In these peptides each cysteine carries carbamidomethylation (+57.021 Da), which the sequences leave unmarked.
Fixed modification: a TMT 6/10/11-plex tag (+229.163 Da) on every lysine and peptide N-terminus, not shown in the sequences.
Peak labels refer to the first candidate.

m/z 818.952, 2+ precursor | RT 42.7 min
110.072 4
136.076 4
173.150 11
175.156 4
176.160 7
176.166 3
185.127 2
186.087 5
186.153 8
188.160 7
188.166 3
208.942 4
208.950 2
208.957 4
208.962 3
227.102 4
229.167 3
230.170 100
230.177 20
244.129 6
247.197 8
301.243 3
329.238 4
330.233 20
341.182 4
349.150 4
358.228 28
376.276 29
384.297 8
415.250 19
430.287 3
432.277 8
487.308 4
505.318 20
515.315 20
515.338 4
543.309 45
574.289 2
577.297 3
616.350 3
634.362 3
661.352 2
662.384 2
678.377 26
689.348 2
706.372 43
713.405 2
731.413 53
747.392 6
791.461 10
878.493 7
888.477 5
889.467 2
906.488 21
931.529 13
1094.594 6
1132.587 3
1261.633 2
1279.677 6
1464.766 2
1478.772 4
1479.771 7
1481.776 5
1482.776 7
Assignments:
136.076 imm. Y
186.087 internal-GQ
227.102 internal-PE
230.170 tag ion
330.233 a1
349.150 internal-GQY
358.228 b1
376.276 y1
415.250 b2
487.308 y2-H2O
505.318 y2
515.315 a3
543.309 b3
616.350 y3-H2O
634.362 y3
678.377 a4
689.348 b4-NH3
706.372 b4
713.405 y4-H2O
731.413 y4
878.493 a6
888.477 b6-H2O
889.467 b6-NH3
906.488 b6
931.529 y6
1094.594 y7
1132.587 b8
1261.633 b9
1279.677 y9
Best match: QGQYLSPEEK
How sure: near certain, 99%
Also possible: none close
Calculated mass: 1635.8874 Da | Bond coverage: 8 of 9 | Protein: Dystonin (DST, Q03001)

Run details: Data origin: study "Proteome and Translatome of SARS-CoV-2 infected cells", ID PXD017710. Sample organism: Homo sapiens. Experimental condition: run type: fraction series; material: cells; fraction: 2. Peptides were produced with trypsin as the protease. MS2 spectra: HCD, acquired on Q Exactive HF.